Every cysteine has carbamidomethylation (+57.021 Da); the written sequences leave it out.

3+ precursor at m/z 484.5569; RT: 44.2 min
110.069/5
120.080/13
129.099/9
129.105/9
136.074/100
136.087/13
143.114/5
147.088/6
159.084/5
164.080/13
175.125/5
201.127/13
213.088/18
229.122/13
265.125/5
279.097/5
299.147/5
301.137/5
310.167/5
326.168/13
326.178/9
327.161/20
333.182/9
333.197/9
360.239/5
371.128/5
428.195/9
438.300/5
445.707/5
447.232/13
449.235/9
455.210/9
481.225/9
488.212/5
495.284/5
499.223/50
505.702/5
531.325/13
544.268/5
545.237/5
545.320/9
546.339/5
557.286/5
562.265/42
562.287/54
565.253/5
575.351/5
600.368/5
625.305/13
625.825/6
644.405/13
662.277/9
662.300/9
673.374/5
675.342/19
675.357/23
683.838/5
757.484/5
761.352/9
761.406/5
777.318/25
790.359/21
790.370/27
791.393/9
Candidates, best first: {"[Delta:H(2)C(2)]-HYTAYDLDNWK": "very likely, 85%"}
Precursor error: -2.0 ppm | Explained intensity: 47% | Bond coverage: 8 of 10 | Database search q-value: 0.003 | Residues whose order the peaks leave open: Y2-T3, W10-K11
Peak labels: 333.197 -> y2 | 447.232 -> y3 | 562.265 -> y4 | 675.342 -> y5 | 790.370 -> y6 | 164.080 -> b1 | 428.195 -> b3 | 499.223 -> b4 | 662.300 -> b5 | 777.318 -> b6 | 445.707 -> b7^2 | 129.099 -> y1-18 | 544.268 -> y4-18 | 545.237 -> y4-17 | 481.225 -> b4-18 | 136.087 -> a1 | 299.147 -> a2 | 279.097 -> YD internal | 110.069 -> imm. H | 136.074 -> imm. Y

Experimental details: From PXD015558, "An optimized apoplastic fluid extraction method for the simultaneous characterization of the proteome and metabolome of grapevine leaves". The sample was obtained from Vitis vinifera. Conditions of this sample: material: leaf apoplastic fluid; extract: apoplastic proteins, methanol/ammonium acetate precipitated, in-gel trypsin digest. Digestion protease: trypsin. The mass spectrometer was TripleTOF 6600.